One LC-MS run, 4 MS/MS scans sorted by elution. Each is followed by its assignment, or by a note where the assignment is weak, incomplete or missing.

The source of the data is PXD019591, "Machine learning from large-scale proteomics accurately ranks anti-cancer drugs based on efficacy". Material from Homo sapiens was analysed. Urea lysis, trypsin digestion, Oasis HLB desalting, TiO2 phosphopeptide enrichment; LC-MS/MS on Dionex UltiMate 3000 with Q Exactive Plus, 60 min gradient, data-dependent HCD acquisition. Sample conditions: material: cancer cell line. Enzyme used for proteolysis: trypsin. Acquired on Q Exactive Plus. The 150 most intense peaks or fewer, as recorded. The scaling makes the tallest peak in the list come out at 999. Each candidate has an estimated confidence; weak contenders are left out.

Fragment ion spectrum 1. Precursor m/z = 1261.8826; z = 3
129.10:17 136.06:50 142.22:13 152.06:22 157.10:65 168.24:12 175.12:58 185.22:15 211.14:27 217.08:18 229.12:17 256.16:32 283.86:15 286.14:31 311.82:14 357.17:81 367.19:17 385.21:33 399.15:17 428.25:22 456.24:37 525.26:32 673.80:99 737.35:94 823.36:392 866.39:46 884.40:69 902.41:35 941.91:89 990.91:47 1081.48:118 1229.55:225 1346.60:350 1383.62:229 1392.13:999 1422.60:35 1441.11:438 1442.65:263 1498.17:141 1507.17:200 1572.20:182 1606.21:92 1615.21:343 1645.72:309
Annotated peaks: 823.36: y14 2+; 1346.60: y11; 1645.72: y14; 1229.55: y23-H3PO4 2+; 1572.20: y29-H3PO4 2+; 1081.48: y9; 673.80: y11 2+; 737.35: y6; 941.91: y17-H3PO4 2+; 357.17: int GVEA; 884.40: b9-H2O; 157.10: b2; 175.12: y1; 990.91: y17 2+; 866.39: y7; 456.24: b5; 902.41: b9; 385.21: b4; 256.16: b3; 525.26: b6-H2O; 286.14: int GVE; 428.25: a5; 217.08: int SE; 129.10: a2; 367.19: b4-H2O; 229.12: int VE
Plausible peptides:
  VGVEASEETPQTSSSSARPGT[Phospho]PSDHQSQEASQFER, likely

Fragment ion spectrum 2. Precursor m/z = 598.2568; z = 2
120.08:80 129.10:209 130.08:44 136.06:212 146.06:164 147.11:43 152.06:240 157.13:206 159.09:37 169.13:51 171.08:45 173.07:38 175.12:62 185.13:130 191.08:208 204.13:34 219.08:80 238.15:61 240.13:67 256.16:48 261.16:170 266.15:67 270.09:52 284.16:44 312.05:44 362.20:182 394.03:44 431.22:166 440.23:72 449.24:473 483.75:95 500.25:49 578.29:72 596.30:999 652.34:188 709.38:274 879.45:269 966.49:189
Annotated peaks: 596.30: y6; 449.24: y5; 709.38: y7; 879.45: y9-H3PO4; 129.10: y1-H2O; 191.08: a2; 966.49: y10-H3PO4; 362.20: y4; 261.16: y3; 431.22: y5-H2O; 483.75: y10-H3PO4 2+; 219.08: b2; 120.08: immonium F; 578.29: y6-H2O; 440.23: y9-H3PO4 2+; 130.08: y1-NH3; 147.11: y1; 204.13: y2
Plausible peptides:
  MSS[Phospho]TIFSTGGK, very likely
  MSST[Phospho]IFSTGGK, long shot
Monoisotopic mass: 1194.4992 Da

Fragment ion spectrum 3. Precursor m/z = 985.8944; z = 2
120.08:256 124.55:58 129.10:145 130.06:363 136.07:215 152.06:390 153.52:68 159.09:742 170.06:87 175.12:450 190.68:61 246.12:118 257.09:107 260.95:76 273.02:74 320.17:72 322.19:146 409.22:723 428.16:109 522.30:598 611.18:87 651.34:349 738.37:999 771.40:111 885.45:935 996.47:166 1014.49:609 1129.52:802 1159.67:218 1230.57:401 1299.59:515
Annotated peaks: 738.37: y6; 885.45: y7; 1129.52: y9; 159.09: immonium W; 409.22: y3; 1014.49: y8; 522.30: y4; 1299.59: y11-H3PO4; 175.12: y1; 1230.57: y10; 651.34: y5; 120.08: immonium F; 996.47: y8-H2O; 322.19: y2; 246.12: a2; 428.16: b4-NH3
Plausible peptides:
  WSGNES[Phospho]TDEFSELSFR, very likely
Monoisotopic mass: 1969.7731 Da

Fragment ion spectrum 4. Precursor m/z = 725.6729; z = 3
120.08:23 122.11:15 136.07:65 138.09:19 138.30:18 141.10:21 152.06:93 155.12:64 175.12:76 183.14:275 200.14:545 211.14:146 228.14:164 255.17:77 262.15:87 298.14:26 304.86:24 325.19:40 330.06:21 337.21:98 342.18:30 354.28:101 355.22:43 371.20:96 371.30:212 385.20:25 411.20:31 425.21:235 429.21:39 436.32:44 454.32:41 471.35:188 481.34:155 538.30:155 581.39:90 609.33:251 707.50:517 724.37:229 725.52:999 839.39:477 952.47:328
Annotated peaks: 200.14: a2; 839.39: y7; 952.47: y8; 609.33: y5; 425.21: y3; 228.14: b2; 538.30: y4; 211.14: int LP; 262.15: y2; 175.12: y1; 325.19: b3; 342.18: int PIM
Plausible peptides:
  NLPIMSTAS[Phospho]VEIDDALYSR, toss-up
  NLPIMS[Phospho]TASVEIDDALYSR, long shot
  NLPIMST[Phospho]ASVEIDDALYSR, long shot